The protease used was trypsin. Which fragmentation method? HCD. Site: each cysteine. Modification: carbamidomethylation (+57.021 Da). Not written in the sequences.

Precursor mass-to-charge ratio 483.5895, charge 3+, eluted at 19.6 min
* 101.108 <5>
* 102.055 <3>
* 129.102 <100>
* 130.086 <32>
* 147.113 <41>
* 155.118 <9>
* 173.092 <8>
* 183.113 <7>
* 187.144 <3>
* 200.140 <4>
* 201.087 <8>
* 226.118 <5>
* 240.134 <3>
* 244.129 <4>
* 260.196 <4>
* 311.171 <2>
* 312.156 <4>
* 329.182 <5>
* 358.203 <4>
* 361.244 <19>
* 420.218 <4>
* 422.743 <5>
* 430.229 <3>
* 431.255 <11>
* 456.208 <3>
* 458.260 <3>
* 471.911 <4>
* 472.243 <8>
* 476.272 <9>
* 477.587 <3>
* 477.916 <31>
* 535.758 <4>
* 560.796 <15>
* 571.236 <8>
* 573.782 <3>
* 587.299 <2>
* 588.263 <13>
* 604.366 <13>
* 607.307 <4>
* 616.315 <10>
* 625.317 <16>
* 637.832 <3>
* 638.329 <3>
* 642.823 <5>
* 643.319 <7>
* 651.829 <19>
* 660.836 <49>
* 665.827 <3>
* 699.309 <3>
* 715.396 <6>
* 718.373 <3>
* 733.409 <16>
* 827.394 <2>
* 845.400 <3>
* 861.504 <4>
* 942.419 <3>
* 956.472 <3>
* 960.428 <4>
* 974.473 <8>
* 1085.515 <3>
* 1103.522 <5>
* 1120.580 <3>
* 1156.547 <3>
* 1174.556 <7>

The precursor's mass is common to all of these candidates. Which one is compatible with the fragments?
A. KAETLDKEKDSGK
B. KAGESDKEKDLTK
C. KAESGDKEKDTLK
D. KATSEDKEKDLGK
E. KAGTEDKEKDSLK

Select C (KAESGDKEKDTLK).

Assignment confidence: 99%
Marked peaks:
147.113: y1
260.196: y2
361.244: y3
476.272: y4
604.366: y5
733.409: y6
861.504: y7
431.255: y7^2+
1120.580: y10
560.796: y10^2+
625.317: y11^2+
660.836: y12^2+
200.140: b2
329.182: b3
588.263: b6
845.400: b8
651.829: b12^2+
129.102: y1-H2O
130.086: y1-NH3
458.260: y4-H2O
715.396: y6-H2O
358.203: y6-H2O^2+
422.743: y7-NH3^2+
616.315: y11-H2O^2+
183.113: b2-NH3
311.171: b3-H2O
312.156: b3-NH3
456.208: b5-NH3
571.236: b6-NH3
827.394: b8-H2O
956.472: b9-NH3
535.758: b10-H2O^2+
642.823: b12-H2O^2+
643.319: b12-NH3^2+
101.108: a1
477.587: parent-H2O^3+
477.916: parent-NH3^3+
173.092: internal AE-CO
201.087: internal AE
244.129: internal DK
102.055: immonium E